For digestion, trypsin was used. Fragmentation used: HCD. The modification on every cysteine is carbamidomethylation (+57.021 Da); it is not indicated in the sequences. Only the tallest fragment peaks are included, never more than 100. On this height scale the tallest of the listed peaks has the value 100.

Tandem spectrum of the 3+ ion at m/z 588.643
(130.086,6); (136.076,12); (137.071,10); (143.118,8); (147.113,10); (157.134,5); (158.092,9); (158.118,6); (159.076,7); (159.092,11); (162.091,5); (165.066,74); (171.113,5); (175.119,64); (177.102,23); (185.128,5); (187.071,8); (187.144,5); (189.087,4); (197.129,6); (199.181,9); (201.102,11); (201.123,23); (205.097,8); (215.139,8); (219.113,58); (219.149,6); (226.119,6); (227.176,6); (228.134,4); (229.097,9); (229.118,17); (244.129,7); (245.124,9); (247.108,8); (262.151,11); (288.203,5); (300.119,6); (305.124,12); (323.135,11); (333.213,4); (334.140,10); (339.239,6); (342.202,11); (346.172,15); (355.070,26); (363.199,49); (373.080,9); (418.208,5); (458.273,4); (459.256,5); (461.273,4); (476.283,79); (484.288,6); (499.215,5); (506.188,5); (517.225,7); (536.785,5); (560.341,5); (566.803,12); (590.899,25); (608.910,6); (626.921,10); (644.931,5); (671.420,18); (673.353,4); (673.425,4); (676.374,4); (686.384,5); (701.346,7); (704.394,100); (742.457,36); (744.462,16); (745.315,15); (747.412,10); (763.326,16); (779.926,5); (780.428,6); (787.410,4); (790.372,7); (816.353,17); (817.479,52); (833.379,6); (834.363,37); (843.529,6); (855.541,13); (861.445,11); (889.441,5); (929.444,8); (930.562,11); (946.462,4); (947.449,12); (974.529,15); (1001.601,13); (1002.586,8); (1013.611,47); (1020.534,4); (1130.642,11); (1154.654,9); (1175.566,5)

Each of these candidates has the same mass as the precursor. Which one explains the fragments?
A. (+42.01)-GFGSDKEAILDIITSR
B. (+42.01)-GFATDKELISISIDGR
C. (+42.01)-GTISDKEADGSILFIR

Option A.

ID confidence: confident, 99%
Fragment matches: y6 at 704.394; y4 at 476.283; y1 at 175.119; a2 at 219.113; y7 at 817.479; y3 at 363.199; b8 at 834.363; internal-LD-CO at 201.123; internal-FG-CO at 177.102; b8-H2O at 816.353; internal-LD at 229.118; b7 at 763.326; y3-NH3 at 346.172; b7-H2O at 745.315; y9 at 1001.601; b9 at 947.449; y8 at 930.562; y2 at 262.151; internal-ILD at 342.202; y10 at 1130.642; b2-H2O at 229.097; internal-IL-CO at 199.181; y2-NH3 at 245.124; y1-NH3 at 158.092; b9-H2O at 929.444; b2 at 247.108; internal-FG at 205.097; internal-IT at 215.139; internal-DK at 244.129; internal-IT-H2O at 197.129; internal-IL at 227.176; internal-AI-CO at 157.134; b5 at 506.188; b11 at 1175.566; y4-NH3 at 459.256; internal-AI at 185.128; internal-IT-CO at 187.144; y6-H2O at 686.384; internal-TS at 189.087; y4-H2O at 458.273